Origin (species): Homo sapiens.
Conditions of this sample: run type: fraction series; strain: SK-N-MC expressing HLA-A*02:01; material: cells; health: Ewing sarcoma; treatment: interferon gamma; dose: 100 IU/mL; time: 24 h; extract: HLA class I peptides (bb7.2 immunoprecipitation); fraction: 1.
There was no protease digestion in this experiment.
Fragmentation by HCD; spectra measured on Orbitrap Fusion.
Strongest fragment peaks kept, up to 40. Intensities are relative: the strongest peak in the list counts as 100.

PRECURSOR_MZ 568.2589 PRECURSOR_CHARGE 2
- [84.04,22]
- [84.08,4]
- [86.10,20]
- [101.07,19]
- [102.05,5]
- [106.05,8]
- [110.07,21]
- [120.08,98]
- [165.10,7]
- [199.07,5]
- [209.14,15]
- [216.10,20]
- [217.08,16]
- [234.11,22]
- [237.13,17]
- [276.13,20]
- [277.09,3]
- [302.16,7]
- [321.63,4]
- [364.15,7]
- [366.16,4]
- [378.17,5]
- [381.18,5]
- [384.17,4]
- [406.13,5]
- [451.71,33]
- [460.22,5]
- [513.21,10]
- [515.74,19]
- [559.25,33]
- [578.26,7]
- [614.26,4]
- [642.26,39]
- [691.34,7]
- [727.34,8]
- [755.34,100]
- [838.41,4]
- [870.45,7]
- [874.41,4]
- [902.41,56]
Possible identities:
1. HVM[Oxidation]EELFQS: 99%
Elemental formula: C49H74N12O17S
Calculated mass: 1134.5016 Da
Precursor error: +1.5 ppm
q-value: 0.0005
Protein's organism: Homo sapiens
Observed mass: 1134.503 Da
Order not fixed by the main ion series: H1-V2
Assignments:
m/z 106.05: y1
m/z 234.11: y2
m/z 381.18: y3
m/z 237.13: b2
m/z 384.17: b3
m/z 513.21: b4
m/z 642.26: b5
m/z 321.63: b5(2+)
m/z 755.34: b6
m/z 378.17: b6(2+)
m/z 902.41: b7
m/z 451.71: b7(2+)
m/z 515.74: b8(2+)
m/z 216.10: y2-H2O
m/z 217.08: y2-NH3
m/z 364.15: y3-NH3
m/z 366.16: b3-H2O
m/z 578.26: b5-CH4SO
m/z 691.34: b6-CH4SO
m/z 838.41: b7-CH4SO
m/z 209.14: a2
m/z 614.26: a5
m/z 727.34: a6
m/z 874.41: a7
m/z 559.25: parent-H2O(2+)
m/z 276.13: internal FQ
m/z 277.09: internal M[Oxidation]E
m/z 406.13: internal M[Oxidation]EE
m/z 84.04: E-H2O immonium
m/z 86.10: L/I immonium
m/z 101.07: Q immonium
m/z 102.05: E immonium
m/z 110.07: H immonium
m/z 120.08: F immonium